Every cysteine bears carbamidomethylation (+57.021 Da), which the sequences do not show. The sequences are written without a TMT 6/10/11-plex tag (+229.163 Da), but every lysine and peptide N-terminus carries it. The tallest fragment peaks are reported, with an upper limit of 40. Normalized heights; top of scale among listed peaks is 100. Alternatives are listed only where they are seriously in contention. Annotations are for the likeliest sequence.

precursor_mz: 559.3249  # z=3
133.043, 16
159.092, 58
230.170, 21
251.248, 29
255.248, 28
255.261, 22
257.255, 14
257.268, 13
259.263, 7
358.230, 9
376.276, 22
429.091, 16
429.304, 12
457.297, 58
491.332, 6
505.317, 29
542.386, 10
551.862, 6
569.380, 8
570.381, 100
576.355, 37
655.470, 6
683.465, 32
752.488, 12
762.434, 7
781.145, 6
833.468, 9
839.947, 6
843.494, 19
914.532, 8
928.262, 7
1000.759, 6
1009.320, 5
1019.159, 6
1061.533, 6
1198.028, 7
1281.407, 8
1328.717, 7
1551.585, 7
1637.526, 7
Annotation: 570.381 (b4); 159.092 (immonium W); 457.297 (b3); 576.355 (y3); 683.465 (b5); 505.317 (y2); 376.276 (y1); 230.170 (cleaved tag); 843.494 (b6); 133.043 (immonium C(cam)); 429.304 (a3); 542.386 (a4); 833.468 (y5); 358.230 (b2); 914.532 (b7); 762.434 (y4); 655.470 (a5)
Proposed peptides:
1) GAVLICAWAEK | 0.99
Modifications: only the fixed ones; Precursor error: -0.3 ppm; Cleavages seen: 9 of 10; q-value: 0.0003; Neutral mass: 1674.953 Da; Residues the ladder does not order: G1-A2

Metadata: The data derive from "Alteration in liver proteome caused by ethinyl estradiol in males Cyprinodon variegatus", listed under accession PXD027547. The sample was prepared from Cyprinodon variegatus. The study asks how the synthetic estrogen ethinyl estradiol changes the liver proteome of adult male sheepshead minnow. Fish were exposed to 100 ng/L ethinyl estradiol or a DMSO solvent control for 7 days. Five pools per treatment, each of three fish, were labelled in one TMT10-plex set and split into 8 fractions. The sample: run type: fraction series; material: liver; sex: male; TMT mix: 5 ethinyl estradiol 100 ng/L pools and 5 solvent control (DMSO) pools; time: 7 days exposure. Peptides were generated by digestion with trypsin. What were the spectra measured on? LTQ Orbitrap Elite.